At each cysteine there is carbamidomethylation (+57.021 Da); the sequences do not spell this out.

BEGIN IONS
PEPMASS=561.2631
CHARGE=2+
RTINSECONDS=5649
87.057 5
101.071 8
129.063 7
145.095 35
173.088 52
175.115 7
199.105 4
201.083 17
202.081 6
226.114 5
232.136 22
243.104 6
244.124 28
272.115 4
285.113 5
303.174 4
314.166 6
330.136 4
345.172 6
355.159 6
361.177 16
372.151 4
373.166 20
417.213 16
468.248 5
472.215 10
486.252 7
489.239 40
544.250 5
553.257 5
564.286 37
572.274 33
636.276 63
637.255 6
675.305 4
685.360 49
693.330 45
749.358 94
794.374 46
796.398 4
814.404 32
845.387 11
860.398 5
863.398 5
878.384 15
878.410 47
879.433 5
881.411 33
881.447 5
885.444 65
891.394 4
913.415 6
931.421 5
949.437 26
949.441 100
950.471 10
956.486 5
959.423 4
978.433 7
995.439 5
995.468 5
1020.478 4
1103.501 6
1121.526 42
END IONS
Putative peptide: TAAELM[+15.9949]QEGR
Conf.: 99%
Modifications: oxidation on M6; Chemical formula: C44H76N14O18S; Theoretical neutral mass: 1120.5183 Da; Explained intensity: 60%; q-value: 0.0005; Protein: Urease subunit alpha (ureA, P14916); Location: 53-62; Species: Helicobacter pylori; Neutral mass: 1120.512 Da
Labelled peaks: [(949.44, "y8"), (749.36, "y6"), (885.44, "y8-CH4SO"), (636.28, "y5"), (685.36, "y6-CH4SO"), (878.41, "y7"), (1121.53, "p"), (489.24, "y4"), (145.10, "a2"), (572.27, "y5-CH4SO"), (814.40, "y7-CH4SO"), (232.14, "y2"), (373.17, "b4"), (361.18, "y3"), (472.22, "y4-NH3"), (101.07, "immonium Q"), (486.25, "b5"), (355.16, "b4-H2O"), (226.11, "b3-H2O"), (860.40, "y7-H2O"), (931.42, "y8-H2O"), (468.25, "b5-H2O"), (1020.48, "y9")]
Likely co-fragmented peptide: GANSTEFNQR (2+, m/z 562.26): y2 303.17, y4 564.29, y5 693.33, y6 794.37, y7 881.41

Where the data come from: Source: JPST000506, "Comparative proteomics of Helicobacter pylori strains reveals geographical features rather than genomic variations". Sample conditions: organism: Helicobacter pylori. For digestion, trypsin was used.